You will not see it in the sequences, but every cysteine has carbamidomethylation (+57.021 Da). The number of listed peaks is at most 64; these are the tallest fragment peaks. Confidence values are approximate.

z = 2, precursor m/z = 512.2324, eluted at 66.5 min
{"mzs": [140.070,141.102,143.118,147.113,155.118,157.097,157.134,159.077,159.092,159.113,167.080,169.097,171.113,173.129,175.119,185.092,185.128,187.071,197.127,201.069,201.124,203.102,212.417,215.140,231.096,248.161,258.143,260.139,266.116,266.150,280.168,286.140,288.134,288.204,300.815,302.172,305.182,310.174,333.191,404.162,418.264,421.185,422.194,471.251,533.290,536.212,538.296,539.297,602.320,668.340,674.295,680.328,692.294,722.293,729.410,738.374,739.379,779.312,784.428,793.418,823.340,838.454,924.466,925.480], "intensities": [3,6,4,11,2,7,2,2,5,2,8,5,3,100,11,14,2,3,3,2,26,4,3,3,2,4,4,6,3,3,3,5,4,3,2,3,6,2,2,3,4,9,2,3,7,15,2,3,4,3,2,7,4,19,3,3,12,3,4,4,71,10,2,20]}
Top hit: TVTWDRDM [very likely]
Modifications: none | Theoretical neutral mass: 1022.4491 Da | Mass error: +1.1 ppm | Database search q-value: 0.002 | Order not shown by the fragments: T1-V2, R6-M8
Peaks accounted for: imm(W) (159.092), a2 (173.129), b2 (201.124), int. TW-CO (260.139), int. TW (288.134), b3 (302.172), y3-NH3 (404.162), y3 (421.185), y4 (536.212), y5 (722.293), y6 (823.340)

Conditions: The biological source of the sample is Rattus norvegicus. The protein sample was treated with trypsin for digestion. Instrument and fragmentation method: Q Exactive, HCD.